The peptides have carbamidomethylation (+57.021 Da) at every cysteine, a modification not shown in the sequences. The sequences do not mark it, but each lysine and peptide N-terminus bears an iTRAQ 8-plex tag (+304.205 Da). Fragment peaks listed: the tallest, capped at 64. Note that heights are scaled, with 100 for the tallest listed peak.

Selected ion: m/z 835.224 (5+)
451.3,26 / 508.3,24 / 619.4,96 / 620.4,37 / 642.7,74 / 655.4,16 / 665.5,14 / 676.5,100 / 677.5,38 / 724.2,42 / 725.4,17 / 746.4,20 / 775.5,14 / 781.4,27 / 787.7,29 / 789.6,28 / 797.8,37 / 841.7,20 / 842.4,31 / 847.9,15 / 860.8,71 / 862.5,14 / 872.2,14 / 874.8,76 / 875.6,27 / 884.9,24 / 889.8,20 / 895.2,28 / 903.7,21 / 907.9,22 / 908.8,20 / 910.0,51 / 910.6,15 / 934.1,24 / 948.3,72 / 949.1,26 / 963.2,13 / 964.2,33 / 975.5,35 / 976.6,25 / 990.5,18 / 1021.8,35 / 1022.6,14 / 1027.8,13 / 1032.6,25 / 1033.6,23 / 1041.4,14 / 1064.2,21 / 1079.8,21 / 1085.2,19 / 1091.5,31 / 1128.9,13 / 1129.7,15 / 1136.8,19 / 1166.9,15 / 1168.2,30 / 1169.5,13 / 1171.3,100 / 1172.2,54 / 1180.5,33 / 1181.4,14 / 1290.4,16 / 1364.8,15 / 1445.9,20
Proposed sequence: LYDVCPHVSDSGLFFDDSYGFYPGQVLIGPAK
Confidence in the match: 0.90
Modifications: only the fixed ones
Elemental formula: C180[13C]14H283N43[15N]2O55S
Calculated monoisotopic mass: 4171.0862 Da
Intensity explained: 39%
Bond coverage: 13 of 31
Order not shown by the fragments: L1-L13, Y19-G20, P23-G24, Q25-L27, P30-A31
Peak labels:
676.5 → y4
619.4 → y3
874.8 → b13(2+)
642.7 → y10(2+)
948.3 → b14(2+)
724.2 → y11(2+)
677.5 → y4 iso1
620.4 → y3 iso1
797.8 → y12(2+)
1021.8 → b15(2+)
1180.5 → b18(2+)
789.6 → y5
451.3 → y1
1136.8 → b17(2+)
1290.4 → b20(2+)
1129.7 → y8

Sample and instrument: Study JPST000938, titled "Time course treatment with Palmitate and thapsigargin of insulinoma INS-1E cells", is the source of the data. Species sampled: Rattus rattus. The sample: material: INS-1E insulinoma cells; strain: INS-1E. Proteins were cut into peptides with trypsin. Mass spectrometer: LTQ Orbitrap Velos. Fragmentation method: CID. Fragments were measured at unit resolution, so match them within 0.5 m/z.